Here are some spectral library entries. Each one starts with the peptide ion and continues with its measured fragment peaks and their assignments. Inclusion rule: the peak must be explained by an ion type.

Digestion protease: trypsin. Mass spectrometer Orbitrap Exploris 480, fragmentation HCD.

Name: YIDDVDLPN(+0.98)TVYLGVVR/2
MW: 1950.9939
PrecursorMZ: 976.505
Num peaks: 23
136.076 20 imm(Y)
175.119 5 y1+
187.108 2 internal DV-CO
215.102 3 internal DV
229.118 4 internal ID
231.061 2 internal DD
235.144 22 internal VY-CO
263.139 12 internal VY
274.187 2 y2+
277.155 1 b2+
314.135 1 internal PN(+0.98)T
330.129 16 internal DDV
344.146 4 internal IDD
430.275 4 y4+
543.359 2 y5+
706.424 6 y6+
721.305 5 b6+
805.493 2 y7+
906.541 14 y8+
1021.567 3 y9+
1100.617 2 y10-H2O+
1118.620 100 y10+
1231.703 23 y11+
Chance of being right: 0.95

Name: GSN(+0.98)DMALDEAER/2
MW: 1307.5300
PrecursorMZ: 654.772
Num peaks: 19
145.061 17 b2+
158.092 6 y1-NH3+
175.119 41 y1+
185.056 12 internal SN(+0.98)-H2O
203.067 22 internal SN(+0.98)
231.061 24 internal N(+0.98)D
318.093 11 internal SN(+0.98)D
357.100 10 b4-H2O+
362.101 6 internal N(+0.98)DM
375.114 10 b4+
375.197 16 y3+
433.140 9 internal N(+0.98)DMA
504.242 37 y4+
619.267 63 y5+
732.353 93 y6+
803.388 100 y7+
934.430 72 y8+
1049.460 16 y9+
1164.473 21 y10+
Chance of being right: 0.99